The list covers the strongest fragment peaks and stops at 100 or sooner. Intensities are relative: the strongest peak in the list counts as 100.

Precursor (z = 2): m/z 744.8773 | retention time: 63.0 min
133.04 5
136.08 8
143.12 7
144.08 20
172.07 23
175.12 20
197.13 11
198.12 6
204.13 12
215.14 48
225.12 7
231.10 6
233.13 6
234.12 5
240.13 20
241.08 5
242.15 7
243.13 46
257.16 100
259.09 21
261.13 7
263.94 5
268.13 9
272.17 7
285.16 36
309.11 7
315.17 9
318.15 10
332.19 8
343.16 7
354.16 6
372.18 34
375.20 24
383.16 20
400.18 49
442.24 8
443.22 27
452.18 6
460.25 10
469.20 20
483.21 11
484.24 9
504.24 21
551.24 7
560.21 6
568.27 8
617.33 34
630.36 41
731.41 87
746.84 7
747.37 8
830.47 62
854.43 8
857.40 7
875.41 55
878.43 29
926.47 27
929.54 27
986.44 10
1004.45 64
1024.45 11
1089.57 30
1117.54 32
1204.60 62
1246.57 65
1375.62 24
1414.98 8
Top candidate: (+57.02)-NLDC(+57.02)VVTGLQQGK
Chance of being right: 0.70
Not ruled out: none of these - 0.30
Identified fragments: 133.04 -> immonium C(cam), 144.08 -> a1, 172.07 -> b1, 204.13 -> y2, 242.15 -> LQ internal, 257.16 -> a2, 268.13 -> b2-NH3, 285.16 -> b2, 315.17 -> y3-NH3, 332.19 -> y3, 383.16 -> b3-NH3, 400.18 -> b3, 442.24 -> y4-H2O, 443.22 -> y4-NH3, 460.25 -> y4, 560.21 -> b4, 630.36 -> y6, 731.41 -> y7, 830.47 -> y8, 929.54 -> y9, 1089.57 -> y10, 1204.60 -> y11

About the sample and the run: The analysed material came from Mus musculus. Laser microdissection of type I and II soleus fiber sarcoplasm; formic acid lysis, reduction/alkylation, tryptic digestion; ~200 ng peptides on UltiMate 3000 nano LC coupled to Q Exactive, label-free DDA; Mascot search, spectral counting. Recorded for this sample: material: soleus muscle fiber sarcoplasm, laser-microdissected; extract: tryptic digest. Protease used: trypsin. Mass spectrometer: Q Exactive.